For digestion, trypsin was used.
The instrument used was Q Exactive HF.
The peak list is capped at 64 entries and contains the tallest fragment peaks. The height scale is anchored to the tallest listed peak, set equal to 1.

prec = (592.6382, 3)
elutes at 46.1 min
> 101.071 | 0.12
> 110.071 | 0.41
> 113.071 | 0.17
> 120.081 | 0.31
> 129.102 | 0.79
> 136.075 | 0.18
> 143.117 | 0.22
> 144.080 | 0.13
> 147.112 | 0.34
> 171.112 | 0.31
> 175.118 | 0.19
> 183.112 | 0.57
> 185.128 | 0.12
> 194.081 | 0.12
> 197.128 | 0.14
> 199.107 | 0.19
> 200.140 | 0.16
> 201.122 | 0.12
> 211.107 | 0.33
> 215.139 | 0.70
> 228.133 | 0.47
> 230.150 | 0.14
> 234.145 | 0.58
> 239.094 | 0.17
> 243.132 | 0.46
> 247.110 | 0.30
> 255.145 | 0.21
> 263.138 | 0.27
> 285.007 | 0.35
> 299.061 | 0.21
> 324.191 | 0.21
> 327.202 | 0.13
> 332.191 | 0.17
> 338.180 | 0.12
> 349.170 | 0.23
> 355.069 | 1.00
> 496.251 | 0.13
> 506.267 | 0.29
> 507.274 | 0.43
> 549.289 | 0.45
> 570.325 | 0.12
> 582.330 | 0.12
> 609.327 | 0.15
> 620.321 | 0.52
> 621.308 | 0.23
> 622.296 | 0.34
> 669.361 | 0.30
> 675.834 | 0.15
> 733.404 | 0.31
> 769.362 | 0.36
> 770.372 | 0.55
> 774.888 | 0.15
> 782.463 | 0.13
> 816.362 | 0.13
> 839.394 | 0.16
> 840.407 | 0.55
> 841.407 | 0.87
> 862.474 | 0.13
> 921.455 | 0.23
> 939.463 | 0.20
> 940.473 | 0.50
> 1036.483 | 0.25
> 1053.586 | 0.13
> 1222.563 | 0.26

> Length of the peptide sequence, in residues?
16 amino acid residues.

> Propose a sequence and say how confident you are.
LNPTKWDGMLASLDSK (prob. 0.99)

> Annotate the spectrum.
129.102: y_1-H2O, 147.112: y_1, 200.140: a_2, 211.107: b_2-NH3, 228.133: b_2, 234.145: y_2, 327.202: internal PTK, 349.170: y_3, 549.289: y_5, 620.321: y_6, 675.834: y_12++, 733.404: y_7, 774.888: y_14++, 921.455: y_9, 1036.483: y_10, 1222.563: y_11

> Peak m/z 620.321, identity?
m/z 620.321 is identified as y_6, representing the last 6 residues (ASLDSK), charge 1+.

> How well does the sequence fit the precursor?
The calculated m/z is 592.6381, so the error is +0.2 ppm.

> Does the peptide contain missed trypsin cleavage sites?
The chain stayed uncut after K5, which makes 1.